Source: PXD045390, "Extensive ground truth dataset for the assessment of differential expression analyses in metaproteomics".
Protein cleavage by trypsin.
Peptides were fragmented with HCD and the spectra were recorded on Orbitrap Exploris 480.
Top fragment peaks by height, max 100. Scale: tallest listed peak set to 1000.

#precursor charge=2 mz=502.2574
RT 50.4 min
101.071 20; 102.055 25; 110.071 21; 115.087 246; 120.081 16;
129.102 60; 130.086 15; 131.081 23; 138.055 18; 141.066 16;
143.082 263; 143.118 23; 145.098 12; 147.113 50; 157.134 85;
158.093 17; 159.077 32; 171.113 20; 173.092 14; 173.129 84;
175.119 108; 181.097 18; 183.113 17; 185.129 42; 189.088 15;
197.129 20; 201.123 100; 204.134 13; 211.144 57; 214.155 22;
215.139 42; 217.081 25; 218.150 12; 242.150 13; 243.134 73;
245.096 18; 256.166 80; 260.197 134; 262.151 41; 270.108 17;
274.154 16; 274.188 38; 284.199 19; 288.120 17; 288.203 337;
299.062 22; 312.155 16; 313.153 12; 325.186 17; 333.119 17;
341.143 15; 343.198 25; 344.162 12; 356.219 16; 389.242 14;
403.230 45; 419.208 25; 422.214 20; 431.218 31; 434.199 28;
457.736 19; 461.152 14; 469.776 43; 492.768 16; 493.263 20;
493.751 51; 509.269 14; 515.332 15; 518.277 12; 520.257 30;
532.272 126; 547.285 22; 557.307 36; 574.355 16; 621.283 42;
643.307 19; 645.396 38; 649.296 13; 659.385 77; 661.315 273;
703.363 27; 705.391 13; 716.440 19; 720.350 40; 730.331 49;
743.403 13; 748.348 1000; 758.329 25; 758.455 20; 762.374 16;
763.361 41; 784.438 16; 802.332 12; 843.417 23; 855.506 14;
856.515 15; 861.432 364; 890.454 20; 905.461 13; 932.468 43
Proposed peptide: AALSEEDIR [high, 99%]
Mods: none
Molecular formula: C41H70N12O17
Monoisotopic mass: 1002.4982 Da
Precursor mass error: +2.0 ppm
Share of listed intensity explained: 66%
Bond coverage: 8 of 8
Observed mass: 1002.500 Da
Order taken from the database: none
Interpreted peaks: {"748.348": "y6+", "861.432": "y7+", "288.203": "y2+", "661.315": "y5+", "143.082": "b2+", "115.087": "a2+", "532.272": "y4+", "175.119": "y1+", "201.123": "internal LS", "157.134": "internal AL-CO", "173.129": "internal LS-CO", "256.166": "b3+", "730.331": "y6-H2O+", "403.230": "y3+", "932.468": "y8+", "185.129": "internal AL", "431.218": "y7++", "343.198": "b4+", "102.055": "Imm-E", "217.081": "internal SE", "843.417": "y7-H2O+", "422.214": "y7-H2O++", "457.736": "y8-H2O++", "643.307": "y5-H2O+", "158.093": "y1-NH3+", "183.113": "internal LS-H2O", "325.186": "b4-H2O+", "189.088": "internal SE-CO", "461.152": "internal SEED"}